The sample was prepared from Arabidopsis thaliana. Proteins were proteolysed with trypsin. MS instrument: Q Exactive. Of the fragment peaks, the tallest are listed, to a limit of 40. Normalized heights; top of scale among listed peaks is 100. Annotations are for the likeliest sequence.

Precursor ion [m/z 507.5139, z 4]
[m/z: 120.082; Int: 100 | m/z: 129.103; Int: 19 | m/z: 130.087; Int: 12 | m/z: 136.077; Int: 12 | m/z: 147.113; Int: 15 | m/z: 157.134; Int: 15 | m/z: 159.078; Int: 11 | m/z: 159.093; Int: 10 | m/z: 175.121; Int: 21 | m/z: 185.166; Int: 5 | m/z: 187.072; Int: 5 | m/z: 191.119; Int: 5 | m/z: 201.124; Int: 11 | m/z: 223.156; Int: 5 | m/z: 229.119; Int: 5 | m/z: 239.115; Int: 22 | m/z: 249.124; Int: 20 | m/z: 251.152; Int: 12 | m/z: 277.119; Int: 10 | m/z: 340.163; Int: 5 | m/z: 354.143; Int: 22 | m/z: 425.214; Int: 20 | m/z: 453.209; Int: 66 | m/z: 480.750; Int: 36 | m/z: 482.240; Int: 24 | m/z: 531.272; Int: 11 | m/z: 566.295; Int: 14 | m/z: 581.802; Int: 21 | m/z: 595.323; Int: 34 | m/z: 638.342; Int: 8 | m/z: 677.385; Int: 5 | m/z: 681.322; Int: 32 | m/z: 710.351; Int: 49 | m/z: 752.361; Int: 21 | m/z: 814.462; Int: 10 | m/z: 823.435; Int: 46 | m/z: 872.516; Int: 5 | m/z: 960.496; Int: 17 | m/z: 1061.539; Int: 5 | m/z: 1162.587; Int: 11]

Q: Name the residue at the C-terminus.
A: Arginine, symbol R.

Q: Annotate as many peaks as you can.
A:
- y1, 175.121
- y3, 425.214
- y4, 482.240
- y5, 595.323
- y6, 710.351
- y7, 823.435
- y8, 960.496
- y8^2, 480.750
- y9, 1061.539
- y9^2, 531.272
- y10, 1162.587
- y10^2, 581.802
- y11^2, 638.342
- b2, 239.115
- b3, 354.143
- b4, 453.209
- b5, 566.295
- b6, 681.322
- b7, 752.361
- int(DA-CO), 159.078
- int(DA), 187.072
- int(LD-CO), 201.124
- int(HL-CO), 223.156
- int(LD), 229.119
- int(HL), 251.152
- int(TTH), 340.163
- imm Y, 136.077

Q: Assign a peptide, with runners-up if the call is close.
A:
1. HTDVLDAITTHLDIGSYR (99%)

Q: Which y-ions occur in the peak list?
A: y1, y3, y4, y5, y6, y7, y8, y9, y10 and y11.

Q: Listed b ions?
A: b2, b3, b4, b5, b6 and b7.

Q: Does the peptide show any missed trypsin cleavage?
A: No.

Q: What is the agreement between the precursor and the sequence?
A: The computed m/z is 507.5103; the error is therefore +7.2 ppm.